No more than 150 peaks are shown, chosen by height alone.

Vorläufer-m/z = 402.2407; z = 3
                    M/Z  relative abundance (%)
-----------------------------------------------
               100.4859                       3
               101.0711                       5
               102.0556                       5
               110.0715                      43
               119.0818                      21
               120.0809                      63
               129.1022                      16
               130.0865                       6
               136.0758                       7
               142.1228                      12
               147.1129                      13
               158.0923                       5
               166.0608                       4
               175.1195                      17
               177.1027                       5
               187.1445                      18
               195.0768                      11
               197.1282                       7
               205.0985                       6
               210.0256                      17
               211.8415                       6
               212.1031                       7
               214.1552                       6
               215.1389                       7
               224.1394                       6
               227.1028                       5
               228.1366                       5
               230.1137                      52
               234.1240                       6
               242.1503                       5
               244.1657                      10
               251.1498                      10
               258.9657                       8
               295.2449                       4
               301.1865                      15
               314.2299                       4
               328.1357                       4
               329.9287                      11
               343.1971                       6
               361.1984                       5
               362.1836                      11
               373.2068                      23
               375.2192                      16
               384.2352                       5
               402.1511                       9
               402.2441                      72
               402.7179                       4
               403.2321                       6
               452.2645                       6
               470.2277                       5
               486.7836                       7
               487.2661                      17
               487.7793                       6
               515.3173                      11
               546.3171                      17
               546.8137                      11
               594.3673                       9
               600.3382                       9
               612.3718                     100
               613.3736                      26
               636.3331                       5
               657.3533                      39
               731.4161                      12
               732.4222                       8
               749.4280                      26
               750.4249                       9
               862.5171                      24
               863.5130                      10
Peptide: ITQIHPLTGPK
Match confidence: 99%
Other contenders: none found
Modified residues: none
Chemical formula: C55H93N15O15
Monoisotopic mass: 1203.6976 Da
Matched intensity: 53%
Bond coverage: 9 of 10
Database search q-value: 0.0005
Annotation:
y6 612.3718
int TQ 230.1137
Imm-H 110.0715
y6 isotope 613.3736
y7 749.4280
y8 862.5171
a2 187.1445
y10++ 546.3171
y1-H2O 129.1022
y7++ 375.2192
y3 301.1865
y1 147.1129
y7-H2O 731.4161
y10++ isotope 546.8137
y5 515.3173
y2 244.1657
int IH 251.1498
y8 isotope 863.5130
y7 isotope 750.4249
y6-H2O 594.3673
y7-H2O isotope 732.4222
int TQ-H2O 212.1031
b2-H2O 197.1282
y9-H2O++ 486.7836
b2 215.1389
b3 343.1971
y1-NH3 130.0865
int QI-CO 214.1552
int QI 242.1503
Imm-Q 101.0711

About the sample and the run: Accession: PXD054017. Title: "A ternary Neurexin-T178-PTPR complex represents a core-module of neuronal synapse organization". Species in the dataset: Mus musculus and Rattus norvegicus. Recorded for this sample: genotype: T178B knockdown (shRNA); treatment: affinity purification with anti-PTPRS; method: Q Exactive HF-X, HCD top25. Protease used: trypsin.